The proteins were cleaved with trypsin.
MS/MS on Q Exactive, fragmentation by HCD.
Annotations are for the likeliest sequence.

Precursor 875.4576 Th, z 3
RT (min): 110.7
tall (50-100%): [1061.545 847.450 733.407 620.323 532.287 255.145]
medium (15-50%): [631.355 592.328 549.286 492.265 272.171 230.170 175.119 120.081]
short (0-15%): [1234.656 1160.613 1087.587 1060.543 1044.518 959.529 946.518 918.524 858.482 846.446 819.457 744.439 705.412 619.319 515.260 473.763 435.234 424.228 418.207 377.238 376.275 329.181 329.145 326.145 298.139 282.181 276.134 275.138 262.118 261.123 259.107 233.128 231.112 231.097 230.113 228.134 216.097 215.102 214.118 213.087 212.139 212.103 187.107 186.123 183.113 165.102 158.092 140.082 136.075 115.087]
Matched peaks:
y1 175.119
y2 272.171
y3 435.234
y4 532.287
y5 631.355
y6 744.439
y7 858.482
y8 959.529
y9 1087.587
y10 1234.656
b1 377.238
b2 492.265
b3 549.286
b4 620.323
b5 733.407
b6 847.450
b7 946.518
b8 1061.545
b9 1160.613
y1-NH3 158.092
y2-NH3 255.145
y3-NH3 418.207
y4-NH3 515.260
b8-NH3 1044.518
a4 592.328
a5 705.412
a6 819.457
a7 918.524
internal-NV-CO 186.123
internal-VD-CO 187.107
internal-QT-H2O 212.103
internal-TE-H2O 213.087
internal-NV 214.118
internal-VD 215.102
internal-TN 216.097
internal-LN 228.134
internal-QT 230.113
internal-TE 231.097
internal-PY-CO 233.128
internal-PY 261.123
internal-FQ 276.134
internal-NVD 329.145
internal-TNL 329.181
imm F 120.081
imm Y 136.075
cleaved tag 230.170
Candidates, best first:
* (tmt)-FDGALNVDVTEFQTNLVPYPR - firm, 99%
PTMs: a TMT 6/10/11-plex tag on the N-terminus | Intensity explained: 89% | Order taken from the database: T10-E11